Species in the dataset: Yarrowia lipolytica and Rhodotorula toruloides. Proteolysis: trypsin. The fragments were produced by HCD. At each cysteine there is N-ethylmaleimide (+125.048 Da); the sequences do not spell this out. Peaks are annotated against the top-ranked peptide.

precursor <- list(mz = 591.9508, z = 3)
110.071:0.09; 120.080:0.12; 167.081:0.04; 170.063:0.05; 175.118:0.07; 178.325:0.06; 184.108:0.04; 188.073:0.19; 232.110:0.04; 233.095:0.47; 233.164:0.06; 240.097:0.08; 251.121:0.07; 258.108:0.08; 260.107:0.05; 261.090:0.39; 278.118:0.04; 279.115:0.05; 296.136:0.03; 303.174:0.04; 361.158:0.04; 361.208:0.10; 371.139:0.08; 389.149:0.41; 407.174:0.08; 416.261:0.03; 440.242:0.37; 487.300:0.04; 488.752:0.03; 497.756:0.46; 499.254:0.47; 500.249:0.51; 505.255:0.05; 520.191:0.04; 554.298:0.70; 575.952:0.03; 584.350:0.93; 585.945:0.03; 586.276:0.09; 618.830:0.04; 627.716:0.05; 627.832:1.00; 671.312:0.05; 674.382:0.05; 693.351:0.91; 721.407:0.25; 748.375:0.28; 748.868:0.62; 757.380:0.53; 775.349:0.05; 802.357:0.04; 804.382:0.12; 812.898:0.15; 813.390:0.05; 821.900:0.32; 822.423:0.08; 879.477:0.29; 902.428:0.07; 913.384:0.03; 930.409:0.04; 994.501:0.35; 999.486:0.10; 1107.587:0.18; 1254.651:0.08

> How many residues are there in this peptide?
It has 15 residues.

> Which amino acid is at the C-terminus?
R, that is, arginine.

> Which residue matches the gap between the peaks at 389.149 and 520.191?
The residue mass of methionine (M) is 131.040, which matches the gap of 131.042.

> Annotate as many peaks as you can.
mz,ion
175.12,y1 +R
303.17,y2 +Q
416.26,y3 +L
487.30,y4 +A
584.35,y5 +P
721.41,y6 +H
361.21,y6++
879.48,y8 +GT
440.24,y8++
994.50,y9 +D
497.76,y9++
1107.59,y10 +L
554.30,y10++
1254.65,y11 +F
627.83,y11++
693.35,y12++ +M
757.38,y13++ +Q
505.26,y13+++
821.90,y14++ +E
261.09,b2 +ME
389.15,b3 +Q
520.19,b4 +M
488.75,y9-H2O++
618.83,y11-H2O++
748.38,y13-H2O++
748.87,y13-NH3++
812.90,y14-H2O++
813.39,y14-NH3++
371.14,b3-H2O
233.10,a2
585.95,prec-H2O+++
586.28,prec-NH3+++
232.11,int(QM-CO)
240.10,int(EQ-H2O)
251.12,int(MF-CO)
258.11,int(EQ)
260.11,int(QM)
279.12,int(MF)
296.14,int(GTH)
407.17,int(QMF)
110.07,H immonium
120.08,F immonium

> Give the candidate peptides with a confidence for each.
MEQMFLDGTHPALQR
Conf.: 99%